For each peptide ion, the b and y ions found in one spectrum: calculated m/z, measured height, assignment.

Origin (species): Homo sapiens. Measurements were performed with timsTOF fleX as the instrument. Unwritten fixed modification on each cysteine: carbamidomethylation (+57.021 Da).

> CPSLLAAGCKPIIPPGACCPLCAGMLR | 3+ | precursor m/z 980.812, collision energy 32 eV
345.123; 32 <b3+>
713.365; 56 <b7+>
739.897; 68 <b14++>
780.351; 77 <y14++>
836.893; 100 <y15++>
941.962; 81 <y17++>
1114.535; 63 <y20++>
1185.572; 67 <y22++>
1381.733; 52 <b13+>

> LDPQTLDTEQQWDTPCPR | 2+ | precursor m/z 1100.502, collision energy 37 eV
529.255; 100 <y4+>
745.330; 37 <y6+>
931.409; 57 <y7+>
1187.526; 22 <y9+>
1532.643; 9 <y12+>

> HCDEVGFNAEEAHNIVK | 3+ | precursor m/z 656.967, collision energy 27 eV
349.632; 76 <b6++>
473.308; 45 <y4+>
515.706; 62 <b9++>
542.166; 42 <b4+>
644.749; 55 <b11++>
664.833; 56 <y12++>
681.404; 14 <y6+>
698.256; 32 <b6+>
748.797; 39 <b13++>
805.818; 66 <b14++>
810.447; 43 <y7+>
845.325; 65 <b7+>
862.360; 50 <b15++>
911.894; 67 <b16++>
916.418; 100 <y16++>
939.489; 26 <y8+>
959.368; 59 <b8+>
1010.527; 46 <y9+>
1124.569; 61 <y10+>

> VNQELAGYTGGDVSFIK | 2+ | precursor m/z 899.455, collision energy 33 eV
471.220; 34 <b4+>
584.304; 60 <b5+>
655.341; 40 <b6+>
822.436; 55 <y8+>
875.426; 51 <b8+>
923.483; 71 <y9+>
1143.568; 100 <y11+>
1214.605; 37 <y12+>

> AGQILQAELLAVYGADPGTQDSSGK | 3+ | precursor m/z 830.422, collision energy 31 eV
370.208; 44 <b4+>
378.198; 37 <y4+>
438.707; 71 <y9++>
483.293; 62 <b5+>
493.225; 23 <y5+>
496.220; 70 <y10++>
560.249; 44 <y12++>
611.351; 22 <b6+>
621.284; 59 <y6+>
641.781; 45 <y13++>
682.388; 89 <b7+>
691.315; 48 <y14++>
722.332; 49 <y7+>
726.834; 56 <y15++>
779.353; 49 <y8+>
811.431; 24 <b8+>
876.406; 77 <y9+>
904.439; 47 <y18++>
924.515; 27 <b9+>
991.433; 30 <y10+>
1003.987; 52 <y20++>
1037.599; 42 <b10+>
1060.529; 46 <y21++>
1062.470; 100 <y11+>
1108.636; 10 <b11+>
1119.491; 6 <y12+>
1207.704; 42 <b12+>
1282.555; 29 <y13+>
1370.768; 25 <b13+>
1381.623; 31 <y14+>
1613.853; 15 <b16+>

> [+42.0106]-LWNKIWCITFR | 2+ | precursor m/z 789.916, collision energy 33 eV
322.187; 74 <y2+>
423.235; 95 <y3+>
456.224; 80 <b3+>
697.403; 45 <b5+>
882.429; 100 <y6+>
883.482; 55 <b6+>
1123.608; 42 <y8+>
1156.597; 12 <b8+>